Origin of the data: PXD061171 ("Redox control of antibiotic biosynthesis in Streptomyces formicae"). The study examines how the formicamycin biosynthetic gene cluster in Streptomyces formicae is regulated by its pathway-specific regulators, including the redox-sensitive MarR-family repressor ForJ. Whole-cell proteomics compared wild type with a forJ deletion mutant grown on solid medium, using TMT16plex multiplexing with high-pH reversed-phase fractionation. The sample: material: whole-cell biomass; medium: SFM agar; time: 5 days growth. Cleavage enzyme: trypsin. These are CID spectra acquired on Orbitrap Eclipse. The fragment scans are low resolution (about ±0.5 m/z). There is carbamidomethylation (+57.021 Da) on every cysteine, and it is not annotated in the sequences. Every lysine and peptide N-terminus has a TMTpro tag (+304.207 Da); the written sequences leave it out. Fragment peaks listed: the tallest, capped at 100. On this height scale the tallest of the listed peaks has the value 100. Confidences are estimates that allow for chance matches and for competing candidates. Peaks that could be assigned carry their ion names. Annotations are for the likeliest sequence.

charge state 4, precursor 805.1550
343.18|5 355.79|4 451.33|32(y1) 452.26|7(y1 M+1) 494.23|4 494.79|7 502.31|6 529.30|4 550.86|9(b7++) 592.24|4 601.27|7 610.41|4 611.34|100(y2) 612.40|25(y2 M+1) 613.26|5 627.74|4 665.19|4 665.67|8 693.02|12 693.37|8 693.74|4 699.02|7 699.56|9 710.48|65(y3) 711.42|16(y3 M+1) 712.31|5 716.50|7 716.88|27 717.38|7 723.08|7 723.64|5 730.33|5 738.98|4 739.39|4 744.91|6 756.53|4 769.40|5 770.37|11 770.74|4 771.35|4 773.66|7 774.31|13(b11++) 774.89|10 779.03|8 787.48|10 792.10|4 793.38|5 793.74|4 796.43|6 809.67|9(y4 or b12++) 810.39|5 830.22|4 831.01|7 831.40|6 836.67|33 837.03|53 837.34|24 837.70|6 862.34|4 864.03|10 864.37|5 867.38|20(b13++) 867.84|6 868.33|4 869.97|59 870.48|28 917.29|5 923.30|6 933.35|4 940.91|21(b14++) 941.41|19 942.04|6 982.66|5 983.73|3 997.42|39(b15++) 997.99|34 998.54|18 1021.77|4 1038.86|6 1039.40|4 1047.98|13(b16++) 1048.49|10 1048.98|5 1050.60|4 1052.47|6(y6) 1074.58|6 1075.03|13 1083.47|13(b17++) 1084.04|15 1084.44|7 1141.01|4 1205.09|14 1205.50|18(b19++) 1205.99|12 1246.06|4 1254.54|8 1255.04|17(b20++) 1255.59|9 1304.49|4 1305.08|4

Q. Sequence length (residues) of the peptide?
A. Residue count: 23.

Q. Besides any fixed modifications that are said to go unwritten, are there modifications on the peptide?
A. The answer is no.

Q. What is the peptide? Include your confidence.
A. VETHSEITCDAADFLTANEVVCK
Probability correct: 99%

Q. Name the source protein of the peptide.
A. Xaa-Pro dipeptidyl-peptidase C-terminal domain-containing protein (KY5_4726c, A0A291QE41), residues 624 to 646.

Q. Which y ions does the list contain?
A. y1, y2, y3 and y6.